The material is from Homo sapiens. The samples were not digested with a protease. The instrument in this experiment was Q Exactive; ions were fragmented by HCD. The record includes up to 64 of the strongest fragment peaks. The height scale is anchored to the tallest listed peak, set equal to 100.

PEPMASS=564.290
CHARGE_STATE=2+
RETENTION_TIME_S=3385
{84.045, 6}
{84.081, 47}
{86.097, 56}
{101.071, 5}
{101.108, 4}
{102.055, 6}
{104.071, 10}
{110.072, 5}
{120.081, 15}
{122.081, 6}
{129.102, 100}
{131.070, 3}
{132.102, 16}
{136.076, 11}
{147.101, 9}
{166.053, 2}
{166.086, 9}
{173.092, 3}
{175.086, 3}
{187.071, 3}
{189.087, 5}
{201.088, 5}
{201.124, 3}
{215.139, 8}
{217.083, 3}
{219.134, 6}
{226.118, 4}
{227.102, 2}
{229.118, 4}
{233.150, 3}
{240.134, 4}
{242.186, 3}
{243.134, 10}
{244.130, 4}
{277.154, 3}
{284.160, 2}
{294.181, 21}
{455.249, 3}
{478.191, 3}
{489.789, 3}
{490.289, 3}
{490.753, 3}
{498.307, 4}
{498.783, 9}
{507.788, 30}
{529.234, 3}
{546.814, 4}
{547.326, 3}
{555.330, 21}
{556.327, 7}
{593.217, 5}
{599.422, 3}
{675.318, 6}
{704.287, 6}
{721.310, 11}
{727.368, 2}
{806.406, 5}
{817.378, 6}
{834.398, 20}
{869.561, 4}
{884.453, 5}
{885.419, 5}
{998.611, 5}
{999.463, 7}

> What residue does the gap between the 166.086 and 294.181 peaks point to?
With a residue mass of 128.095, lysine (K) matches the gap of 128.095.

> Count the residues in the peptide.
It has 9 residues.

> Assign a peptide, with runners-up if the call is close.
#1 KDYENAIKF, high

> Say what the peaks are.
y1+ +F = 166.086 | y2+ +K = 294.181 | y7+ = 884.453 | y8+ +D = 999.463 | b2+ +KD = 244.130 | b6+ = 721.310 | b7+ +I = 834.398 | y2-NH3+ = 277.154 | b2-H2O+ = 226.118 | b2-NH3+ = 227.102 | b6-NH3+ = 704.287 | b7-NH3+ = 817.378 | a1+ = 101.108 | a7+ = 806.406 | internal YENA = 478.191 | Imm-E-H2O = 84.045 | Imm-K-NH3 = 84.081 | Imm-L/I = 86.097 | Imm-E = 102.055 | Imm-F = 120.081 | Imm-Y = 136.076

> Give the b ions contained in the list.
b2, b6 and b7.

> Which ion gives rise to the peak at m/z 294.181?
The ion y2+ gives the peak at m/z 294.181; it corresponds to the last 2 residues (KF), charge 1+.

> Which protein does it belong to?
Serine/threonine-protein phosphatase 5 (PPP5C, P53041), residues 42 to 50.

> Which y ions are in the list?
y1, y2, y7 and y8.